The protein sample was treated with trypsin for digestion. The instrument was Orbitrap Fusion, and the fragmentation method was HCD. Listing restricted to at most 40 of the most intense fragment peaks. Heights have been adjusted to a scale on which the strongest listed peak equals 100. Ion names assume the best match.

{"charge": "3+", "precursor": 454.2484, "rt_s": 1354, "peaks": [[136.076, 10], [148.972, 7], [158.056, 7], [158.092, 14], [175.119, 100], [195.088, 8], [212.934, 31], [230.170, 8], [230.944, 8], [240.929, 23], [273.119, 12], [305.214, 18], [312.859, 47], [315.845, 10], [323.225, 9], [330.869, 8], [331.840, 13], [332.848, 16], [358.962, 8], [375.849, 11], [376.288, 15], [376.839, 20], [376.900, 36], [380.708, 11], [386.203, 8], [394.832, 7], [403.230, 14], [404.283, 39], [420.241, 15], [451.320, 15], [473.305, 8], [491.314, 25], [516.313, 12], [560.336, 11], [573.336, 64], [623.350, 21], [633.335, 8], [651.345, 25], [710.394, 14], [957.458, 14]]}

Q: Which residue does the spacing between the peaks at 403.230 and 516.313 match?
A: That is a gap of 113.083, so it matches leucine or isoleucine (L/I) (residue mass 113.084).

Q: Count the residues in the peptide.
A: 9 amino acid residues.

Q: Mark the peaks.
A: y1 +R = 175.12, y3 +LD = 403.23, y4 +L = 516.31, y5 +G = 573.34, y6 +H = 710.39, y8 +SC(cam) = 957.46, b1 +(tmtpro)-V = 404.28, b2 +S = 491.31, b3 +C(cam) = 651.35, y1-NH3 = 158.09, y2-NH3 = 273.12, y3-NH3 = 386.20, b2-H2O = 473.31, b3-H2O = 633.34, a1 = 376.29, a3 = 623.35, int HG = 195.09, whole tag = 305.21

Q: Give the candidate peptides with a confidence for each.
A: (tmtpro)-VSC(cam)HGLLDR
Match probability: 99%